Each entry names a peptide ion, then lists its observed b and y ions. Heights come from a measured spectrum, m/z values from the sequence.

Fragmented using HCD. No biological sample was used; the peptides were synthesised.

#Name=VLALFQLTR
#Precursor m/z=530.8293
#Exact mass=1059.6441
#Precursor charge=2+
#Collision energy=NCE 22
1) 175.119;5 [y1]
2) 213.160;94 [b2]
3) 276.167;11 [y2]
4) 284.197;53 [b3]
5) 332.692;3 [y5^2+]
6) 389.251;9 [y3]
7) 397.281;19 [b4]
8) 424.753;16 [y7^2+]
9) 481.295;14 [y8^2+]
10) 517.309;21 [y4]
11) 544.349;6 [b5]
12) 664.378;57 [y5]
13) 672.408;3 [b6]
14) 777.462;29 [y6]
15) 785.492;3 [b7]
16) 848.499;100 [y7]
17) 886.540;1 [b8]
18) 961.583;5 [y8]

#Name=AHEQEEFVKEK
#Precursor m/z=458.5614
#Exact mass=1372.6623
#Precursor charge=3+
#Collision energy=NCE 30
1) 147.113;45 [y1]
2) 209.103;100 [b2]
3) 252.163;12 [y4^2+]
4) 276.155;37 [y2]
5) 298.127;10 [b5^2+]
6) 325.697;39 [y5^2+]
7) 338.146;34 [b3]
8) 362.648;10 [b6^2+]
9) 390.219;5 [y6^2+]
10) 404.250;60 [y3]
11) 466.204;49 [b4]
12) 503.319;77 [y4]
13) 518.769;7 [y8^2+]
14) 583.290;25 [y9^2+]
15) 595.247;82 [b5]
16) 614.286;9 [b10^2+]
17) 650.387;90 [y5]
18) 651.820;7 [y10^2+]
19) 724.290;55 [b6]
20) 779.430;25 [y6]
21) 871.358;18 [b7]
22) 908.472;10 [y7]
23) 970.427;11 [b8]

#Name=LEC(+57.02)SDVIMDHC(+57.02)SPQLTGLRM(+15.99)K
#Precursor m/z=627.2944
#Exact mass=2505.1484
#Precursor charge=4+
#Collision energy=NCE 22
1) 147.113;1 [y1]
2) 243.134;28 [b2]
3) 361.205;1 [y6^2+]
4) 403.165;5 [b3]
5) 417.747;1 [y7^2+]
6) 481.911;1 [y12^3+]
7) 490.197;1 [b4]
8) 520.254;1 [y13^3+]
9) 530.303;1 [y9^2+]
10) 563.934;2 [y14^3+]
11) 573.819;1 [y10^2+]
12) 601.629;3 [y15^3+]
13) 605.224;1 [b5]
14) 620.355;2 [y5]
15) 634.651;3 [y16^3+]
16) 653.834;1 [y11^2+]
17) 672.994;4 [y17^3+]
18) 702.004;17 [y18^3+]
19) 704.292;1 [b6]
20) 721.403;2 [y6]
21) 722.363;2 [y12^2+]
22) 724.286;1 [b12^2+]
23) 755.348;100 [y19^3+]
24) 772.813;1 [b13^2+]
25) 779.877;2 [y13^2+]
26) 787.355;1 [b20^3+]
27) 798.362;16 [y20^3+]
28) 834.487;1 [y7]
29) 836.842;1 [b14^2+]
30) 845.397;4 [y14^2+]
31) 901.939;3 [y15^2+]
32) 951.473;1 [y16^2+]
33) 1008.987;1 [y17^2+]
34) 1052.503;1 [y18^2+]

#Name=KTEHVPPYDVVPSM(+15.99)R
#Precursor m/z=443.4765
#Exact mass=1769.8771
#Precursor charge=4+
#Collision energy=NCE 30
1) 175.119;8 [y1]
2) 199.111;2 [b5^3+]
3) 253.623;28 [y4^2+]
4) 303.157;1 [y5^2+]
5) 346.690;6 [b6^2+]
6) 395.216;8 [b7^2+]
7) 409.186;8 [y3]
8) 476.748;6 [b8^2+]
9) 496.251;4 [b4]
10) 506.239;100 [y4]
11) 534.261;74 [b9^2+]
12) 583.796;17 [b10^2+]
13) 595.320;45 [b5]
14) 605.308;4 [y5]
15) 692.373;5 [b6]
16) 789.425;4 [b7]
17) 952.489;1 [b8]
18) 1067.516;28 [b9]

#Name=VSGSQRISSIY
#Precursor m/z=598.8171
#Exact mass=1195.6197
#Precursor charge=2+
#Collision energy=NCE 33
1) 182.081;100 [y1]
2) 187.108;33 [b2]
3) 244.129;1 [b3]
4) 295.165;22 [y2]
5) 308.164;2 [b6^2+]
6) 331.161;2 [b4]
7) 364.706;3 [b7^2+]
8) 382.197;1 [y3]
9) 408.222;4 [b8^2+]
10) 451.738;4 [b9^2+]
11) 477.256;1 [y8^2+]
12) 615.321;18 [b6]
13) 728.405;11 [b7]
14) 738.414;6 [y6]
15) 815.437;21 [b8]
16) 866.473;13 [y7]
17) 902.469;99 [b9]
18) 953.505;11 [y8]
19) 1010.527;67 [y9]
20) 1015.553;36 [b10]
21) 1097.559;50 [y10]